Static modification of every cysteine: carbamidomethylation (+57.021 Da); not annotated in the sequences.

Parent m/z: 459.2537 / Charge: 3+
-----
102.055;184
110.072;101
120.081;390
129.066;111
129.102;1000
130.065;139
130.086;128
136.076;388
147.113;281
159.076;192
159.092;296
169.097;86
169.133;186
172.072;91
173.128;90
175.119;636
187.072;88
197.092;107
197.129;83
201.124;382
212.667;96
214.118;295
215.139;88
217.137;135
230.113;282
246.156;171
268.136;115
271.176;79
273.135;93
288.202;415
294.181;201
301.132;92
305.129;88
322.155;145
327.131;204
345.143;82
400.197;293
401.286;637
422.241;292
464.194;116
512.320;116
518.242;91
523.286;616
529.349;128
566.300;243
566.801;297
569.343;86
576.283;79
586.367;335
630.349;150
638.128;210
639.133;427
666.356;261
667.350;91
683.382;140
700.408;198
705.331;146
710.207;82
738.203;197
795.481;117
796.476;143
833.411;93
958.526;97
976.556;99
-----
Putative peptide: VNWYLNGQLIR
Certainty: near certain
Chemical formula: C64H98N18O16
Explained intensity: 33%
Cleavages seen: 8 of 10
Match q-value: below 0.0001
Protein's organism: Mus musculus
Order not fixed by the main ion series: V1-N2, Y4-L5
Interpreted peaks: {"175.119": "y1 +R", "288.202": "y2 +I", "401.286": "y3 +L", "529.349": "y4 +Q", "586.367": "y5 +G", "700.408": "y6 +N", "976.556": "y8 +YL", "214.118": "b2 +VN", "400.197": "b3 +W", "271.176": "y2-17", "512.320": "y4-17", "569.343": "y5-17", "683.382": "y6-17", "197.092": "b2-17", "464.194": "internal-NWY", "136.076": "immonium Y", "159.092": "immonium W"}

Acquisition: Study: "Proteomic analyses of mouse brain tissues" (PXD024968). Organism: Mus musculus. Protease used: trypsin. Fragment spectra were generated by HCD and measured on Q Exactive HF.